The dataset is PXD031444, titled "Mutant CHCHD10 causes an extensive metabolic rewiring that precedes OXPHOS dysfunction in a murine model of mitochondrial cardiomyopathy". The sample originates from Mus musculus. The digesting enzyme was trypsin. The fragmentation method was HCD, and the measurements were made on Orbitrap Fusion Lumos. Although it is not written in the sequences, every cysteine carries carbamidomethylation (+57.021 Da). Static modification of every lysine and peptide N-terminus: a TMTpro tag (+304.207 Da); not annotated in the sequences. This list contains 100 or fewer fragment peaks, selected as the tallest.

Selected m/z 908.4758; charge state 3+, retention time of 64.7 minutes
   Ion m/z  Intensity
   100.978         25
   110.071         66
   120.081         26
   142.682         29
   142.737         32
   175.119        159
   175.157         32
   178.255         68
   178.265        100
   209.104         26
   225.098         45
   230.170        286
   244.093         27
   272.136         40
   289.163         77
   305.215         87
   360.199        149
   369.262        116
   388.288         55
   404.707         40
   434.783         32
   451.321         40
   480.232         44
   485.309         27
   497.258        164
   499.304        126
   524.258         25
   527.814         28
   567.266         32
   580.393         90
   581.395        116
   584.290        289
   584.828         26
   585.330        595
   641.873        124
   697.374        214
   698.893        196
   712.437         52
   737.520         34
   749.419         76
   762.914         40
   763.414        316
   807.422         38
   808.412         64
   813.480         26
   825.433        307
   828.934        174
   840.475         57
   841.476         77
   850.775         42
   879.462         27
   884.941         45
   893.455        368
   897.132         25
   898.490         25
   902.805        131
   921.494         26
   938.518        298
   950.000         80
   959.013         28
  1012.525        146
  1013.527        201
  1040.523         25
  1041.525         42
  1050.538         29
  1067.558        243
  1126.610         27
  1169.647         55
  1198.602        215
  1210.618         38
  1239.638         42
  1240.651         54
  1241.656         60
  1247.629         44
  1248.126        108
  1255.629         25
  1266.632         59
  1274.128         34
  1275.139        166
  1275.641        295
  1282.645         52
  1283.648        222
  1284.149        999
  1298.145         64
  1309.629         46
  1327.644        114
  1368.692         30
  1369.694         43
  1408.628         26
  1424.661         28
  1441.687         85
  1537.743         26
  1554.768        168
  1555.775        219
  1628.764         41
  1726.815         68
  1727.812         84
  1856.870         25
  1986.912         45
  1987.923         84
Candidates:
1. KMEGDLNEMEIQLSHANR (99%)
Modified residues: only the fixed ones
Elemental formula: C102[13C]14H193N29[15N]4O37S2
Calculated monoisotopic mass: 2722.4028 Da
Precursor error: +1.0 ppm
Matched intensity: 59%
Backbone bonds with an ion: 17 of 17
Measured neutral mass: 2722.406 Da
Stretches of unproven order: none
Peak annotations:
immonium H 110.07
y1 175.12
internal HA 209.10
internal SH 225.10
internal NE 244.09
y2-NH3 272.14
y2 289.16
tag ion 305.22
y3 360.20
b1 2+ 369.26
y7-NH3 2+ 404.71
b2 2+ 434.78
y4-NH3 480.23
y4 497.26
b3 2+ 499.30
b4 2+ 527.81
y5-NH3 567.27
y5 584.29
b5 2+ 585.33
b6 2+ 641.87
y6 697.37
b7 2+ 698.89
b1 737.52
b8 2+ 763.41
y7-H2O 807.42
y7-NH3 808.41
y7 825.43
b9 2+ 828.93
b10-NH3 2+ 884.94
b10 2+ 893.46
parent-NH3 3+ 902.81
y8-NH3 921.49
y8 938.52
b11 2+ 950.00
y9-NH3 1050.54
y9 1067.56
b5 1169.65
y10 1198.60
b17-NH3 2+ 1266.63
y11-H2O 1309.63
y11 1327.64
y12-NH3 1424.66
y12 1441.69
y13-NH3 1537.74
y13 1554.77
y13 M+1 1555.78
y15 1726.82
y15 M+1 1727.81
y17 1986.91
y17 M+1 1987.92